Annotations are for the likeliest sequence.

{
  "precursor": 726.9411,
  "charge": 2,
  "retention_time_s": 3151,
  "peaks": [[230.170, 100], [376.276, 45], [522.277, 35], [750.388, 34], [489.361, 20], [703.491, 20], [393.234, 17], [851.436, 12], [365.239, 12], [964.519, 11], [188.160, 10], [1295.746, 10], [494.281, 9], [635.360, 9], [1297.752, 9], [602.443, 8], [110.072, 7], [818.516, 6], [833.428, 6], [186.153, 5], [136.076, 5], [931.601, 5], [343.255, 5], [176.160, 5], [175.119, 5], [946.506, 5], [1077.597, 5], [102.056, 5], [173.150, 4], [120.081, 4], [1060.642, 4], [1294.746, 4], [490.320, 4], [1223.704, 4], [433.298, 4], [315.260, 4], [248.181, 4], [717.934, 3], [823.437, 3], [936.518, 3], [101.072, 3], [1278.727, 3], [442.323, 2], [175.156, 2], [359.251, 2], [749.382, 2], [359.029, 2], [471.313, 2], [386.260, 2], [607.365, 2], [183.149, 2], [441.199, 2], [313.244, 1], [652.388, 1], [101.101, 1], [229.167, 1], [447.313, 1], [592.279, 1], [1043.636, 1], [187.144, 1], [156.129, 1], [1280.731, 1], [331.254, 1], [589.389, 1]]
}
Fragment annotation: 376.276 = y1 +K[TMT6plex]; 489.361 = y2 +L; 602.443 = y3 +L; 703.491 = y4 +T; 818.516 = y5 +D; 931.601 = y6 +L; 1060.642 = y7 +Q[Deamidated]; 393.234 = b1 +[TMT6plex]-Y; 522.277 = b2 +Q[Deamidated]; 635.360 = b3 +L; 750.388 = b4 +D; 851.436 = b5 +T; 964.519 = b6 +L; 1077.597 = b7 +L; 359.251 = y1-17; 833.428 = b5-18; 946.506 = b6-18; 365.239 = a1; 494.281 = a2; 607.365 = a3; 823.437 = a5; 936.518 = a6; 717.934 = precursor-18^2+; 136.076 = Imm-Y; 230.170 = tag ion
Proposed peptide: [TMT6plex]-YQ[Deamidated]LDTLLK[TMT6plex] [very strong]
Modified residues: a TMT 6/10/11-plex tag on the N-terminus, deamidation on Q2 and a TMT 6/10/11-plex tag on K8
Elemental formula: C62[13C]8H115N11[15N]2O19
Theoretical neutral mass: 1451.8641 Da
Precursor error: +2.4 ppm
Explained intensity: 75%
Bond coverage: 7 of 7
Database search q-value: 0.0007
Taxon: Mus musculus
Observed mass: 1451.868 Da

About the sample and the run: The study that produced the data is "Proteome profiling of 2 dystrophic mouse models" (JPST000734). Organism(s): Mus musculus. Conditions of this sample: strain: C57BL/6 background; material: tibialis anterior muscle; health: mixed: healthy and Duchenne muscular dystrophy models; time: 80 weeks of age; multiplexed genotypes: wild type, mdx, mdx52 (3 mice each); fraction: IEF fraction 38. Digestion of the proteins employed trypsin. The measurements used Q Exactive as the mass spectrometer and HCD for fragmentation.